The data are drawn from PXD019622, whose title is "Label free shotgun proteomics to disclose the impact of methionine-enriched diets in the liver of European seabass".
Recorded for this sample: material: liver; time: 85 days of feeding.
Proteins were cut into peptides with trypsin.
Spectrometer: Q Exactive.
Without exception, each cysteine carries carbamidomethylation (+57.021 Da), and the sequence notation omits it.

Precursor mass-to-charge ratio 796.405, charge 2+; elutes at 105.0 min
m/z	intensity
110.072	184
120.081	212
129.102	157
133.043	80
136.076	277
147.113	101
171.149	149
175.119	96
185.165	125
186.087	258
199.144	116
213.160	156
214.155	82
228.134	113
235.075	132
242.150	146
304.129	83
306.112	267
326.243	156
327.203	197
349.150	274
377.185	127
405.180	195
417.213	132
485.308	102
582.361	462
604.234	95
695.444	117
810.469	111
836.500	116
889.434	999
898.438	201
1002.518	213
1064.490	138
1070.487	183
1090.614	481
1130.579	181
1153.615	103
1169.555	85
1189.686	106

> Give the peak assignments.
y1+ = 175.119; y7+ = 889.434; y8+ = 1002.518; y9+ = 1130.579; b2+ = 186.087; b3+ = 349.150; immonium F = 120.081; immonium C(cam) = 133.043; immonium Y = 136.076

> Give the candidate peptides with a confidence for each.
ANYLQIPVNCPFR (almost certain, 99%)

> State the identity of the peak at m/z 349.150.
The m/z 349.150 peak is b3+, meaning the first 3 residues (ANY), charge 1+.

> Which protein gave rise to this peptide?
Catalase (cat, A0A8C4IF59), residues 368 to 380; the same sequence is also encoded elsewhere (other genes: 1).